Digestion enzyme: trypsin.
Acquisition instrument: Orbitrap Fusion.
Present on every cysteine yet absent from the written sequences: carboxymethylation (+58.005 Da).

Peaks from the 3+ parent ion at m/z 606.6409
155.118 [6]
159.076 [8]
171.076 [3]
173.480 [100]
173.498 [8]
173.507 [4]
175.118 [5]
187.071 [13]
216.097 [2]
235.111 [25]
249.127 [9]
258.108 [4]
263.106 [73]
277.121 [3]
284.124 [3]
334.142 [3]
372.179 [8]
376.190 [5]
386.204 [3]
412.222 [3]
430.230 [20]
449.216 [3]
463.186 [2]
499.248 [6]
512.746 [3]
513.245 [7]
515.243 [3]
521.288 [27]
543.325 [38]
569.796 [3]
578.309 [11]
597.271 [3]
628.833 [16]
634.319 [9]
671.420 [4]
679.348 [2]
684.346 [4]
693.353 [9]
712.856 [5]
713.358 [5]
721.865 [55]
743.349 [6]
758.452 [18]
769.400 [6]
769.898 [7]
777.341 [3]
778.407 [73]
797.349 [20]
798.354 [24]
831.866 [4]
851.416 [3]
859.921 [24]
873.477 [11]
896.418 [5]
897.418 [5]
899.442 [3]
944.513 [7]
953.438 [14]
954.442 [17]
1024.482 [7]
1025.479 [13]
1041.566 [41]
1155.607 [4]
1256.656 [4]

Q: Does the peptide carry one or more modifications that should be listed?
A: Yes, the following: dioxidation on M2.

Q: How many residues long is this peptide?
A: 17 residues long.

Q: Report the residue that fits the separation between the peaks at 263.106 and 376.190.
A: Observed 113.084, residue mass 113.084, matched to leucine or isoleucine (L/I).

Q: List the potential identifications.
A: VM(diox)LGETNPADSKPGTIR (high, 90%)

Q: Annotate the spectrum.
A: b2 263.106, y15²⁺ 778.407, y14²⁺ 721.865, y10 1041.566, y5 543.325, y10²⁺ 521.288, a2 235.111, y16²⁺ 859.921, y7 758.452, y12²⁺ 628.833, internal-GE 187.071, y8 873.477, y11²⁺ 578.309, y13²⁺ 693.353, internal-M(diox)L-CO 249.127, internal-GT 159.076, y15-NH3²⁺ 769.898, y9 944.513, y15-H2O²⁺ 769.400, internal-PADSK 499.248, b3 376.190, y14-NH3²⁺ 713.358, y14-H2O²⁺ 712.856, y1 175.118, y6 671.420, y11 1155.607, y13-H2O²⁺ 684.346, y12 1256.656, b7 777.341, internal-M(diox)L 277.121, internal-PAD 284.124, y16-NH3²⁺ 851.416, y11-NH3²⁺ 569.796, internal-M(diox)LG 334.142, internal-M(diox)LGE 463.186, internal-TN 216.097

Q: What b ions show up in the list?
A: b2, b3 and b7.